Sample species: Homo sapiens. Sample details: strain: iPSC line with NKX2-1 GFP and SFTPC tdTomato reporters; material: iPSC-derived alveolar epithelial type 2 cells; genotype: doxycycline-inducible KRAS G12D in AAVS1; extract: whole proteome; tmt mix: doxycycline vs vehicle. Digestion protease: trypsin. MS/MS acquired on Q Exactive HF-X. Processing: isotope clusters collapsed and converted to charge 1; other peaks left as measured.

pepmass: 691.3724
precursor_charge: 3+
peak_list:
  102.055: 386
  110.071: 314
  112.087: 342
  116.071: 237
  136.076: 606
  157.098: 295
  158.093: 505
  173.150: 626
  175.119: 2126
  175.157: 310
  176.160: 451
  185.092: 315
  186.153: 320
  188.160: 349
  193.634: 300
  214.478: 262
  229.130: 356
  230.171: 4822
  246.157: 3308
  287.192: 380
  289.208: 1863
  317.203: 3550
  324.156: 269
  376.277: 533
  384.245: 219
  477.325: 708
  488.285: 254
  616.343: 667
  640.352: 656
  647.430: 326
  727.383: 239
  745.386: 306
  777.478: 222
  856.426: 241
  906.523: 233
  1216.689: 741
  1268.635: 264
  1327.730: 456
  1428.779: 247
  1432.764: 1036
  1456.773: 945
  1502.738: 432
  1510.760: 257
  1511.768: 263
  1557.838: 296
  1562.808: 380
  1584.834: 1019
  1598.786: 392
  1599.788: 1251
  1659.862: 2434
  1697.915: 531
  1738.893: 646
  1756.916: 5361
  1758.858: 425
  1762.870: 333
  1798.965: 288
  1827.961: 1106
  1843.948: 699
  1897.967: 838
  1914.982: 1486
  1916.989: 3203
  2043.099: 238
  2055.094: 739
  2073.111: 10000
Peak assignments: imm E = 102.055; imm R-NH3 = 112.087; y1-NH3 = 158.093; y1 = 175.119; y2-NH3 = 229.130; whole tag = 230.171; y2 = 246.157; a1 = 289.208; b1 = 317.203; PPE internal = 324.156; y4 = 488.285; y5 = 616.343; b4 = 640.352; b5 = 727.383; y6 = 745.386; b6 = 856.426; y8 = 1216.689; b8 = 1327.730; a9 = 1428.779; y10 = 1432.764; b9 = 1456.773; b10 = 1584.834; b11 = 1697.915; y13-NH3 = 1738.893
Proposed peptides: {"[TMT6plex]-SPPESENK[TMT6plex]EQLEAR": "99%"}
PTMs: a TMT 6/10/11-plex tag on the N-terminus and a TMT 6/10/11-plex tag on K8
Mass error: +0.1 ppm
Matched intensity: 40%
From protein: Squalene monooxygenase (SQLE, Q14534)
Protein positions: 83-96
Protein's organism: Homo sapiens
Precursor neutral mass: 2071.095 Da